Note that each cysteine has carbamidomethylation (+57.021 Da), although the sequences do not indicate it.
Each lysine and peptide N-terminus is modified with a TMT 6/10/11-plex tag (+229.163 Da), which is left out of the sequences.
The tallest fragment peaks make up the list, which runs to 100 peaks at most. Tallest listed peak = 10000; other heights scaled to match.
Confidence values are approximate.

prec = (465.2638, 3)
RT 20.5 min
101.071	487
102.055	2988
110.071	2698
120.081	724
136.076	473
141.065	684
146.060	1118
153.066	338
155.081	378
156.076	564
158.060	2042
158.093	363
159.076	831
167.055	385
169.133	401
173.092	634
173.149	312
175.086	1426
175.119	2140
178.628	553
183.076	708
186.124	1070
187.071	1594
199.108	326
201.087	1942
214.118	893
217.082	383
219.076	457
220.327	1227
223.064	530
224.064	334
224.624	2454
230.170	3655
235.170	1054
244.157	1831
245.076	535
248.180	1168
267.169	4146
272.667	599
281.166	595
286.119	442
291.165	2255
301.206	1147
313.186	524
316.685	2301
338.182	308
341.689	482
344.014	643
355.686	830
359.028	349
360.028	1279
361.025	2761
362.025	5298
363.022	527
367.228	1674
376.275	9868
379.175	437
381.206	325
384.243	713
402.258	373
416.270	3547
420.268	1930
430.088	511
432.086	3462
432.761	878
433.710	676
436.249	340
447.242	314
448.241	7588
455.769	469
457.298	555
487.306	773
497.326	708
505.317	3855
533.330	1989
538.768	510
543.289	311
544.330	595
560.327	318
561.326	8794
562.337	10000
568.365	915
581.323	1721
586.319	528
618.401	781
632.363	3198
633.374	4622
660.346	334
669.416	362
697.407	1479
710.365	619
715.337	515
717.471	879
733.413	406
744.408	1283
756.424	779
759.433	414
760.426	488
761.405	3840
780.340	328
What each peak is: 376.275 y1 | 505.317 y2 | 562.337 y3 | 633.374 y4 | 301.206 b1 | 448.241 b2 | 561.326 b3 | 632.363 b4 | 761.405 b5 | 487.306 y2-H2O | 244.157 y2-H2O(2+) | 544.330 y3-H2O | 272.667 y3-H2O(2+) | 744.408 y5-H2O | 384.243 b2-CH4SO | 497.326 b3-CH4SO | 568.365 b4-CH4SO | 697.407 b5-CH4SO | 533.330 a3 | 733.413 a5 | 159.076 int. GE-CO | 173.092 int. AE-CO | 183.076 int. AE-H2O | 187.071 int. GE | 201.087 int. AE | 102.055 imm E | 230.170 tag ion
Call: AM[+15.9949]IAEAGEK (confidence 0.99)
Formula: C54[13C]8H106N12[15N]2O19S | Calculated mass: 1392.7688 Da | Mass error: +0.5 ppm | Explained intensity: 51% | Measured neutral mass: 1392.770 Da | Order not shown by the fragments: none

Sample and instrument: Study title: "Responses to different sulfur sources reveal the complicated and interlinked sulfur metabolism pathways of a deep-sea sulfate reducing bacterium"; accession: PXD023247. Sample from Oceanidesulfovibrio marinus. Conditions of this sample: run type: fraction series; strain: CS1; material: cells. Proteins were cut into peptides with trypsin. These are HCD spectra acquired on Q Exactive Plus.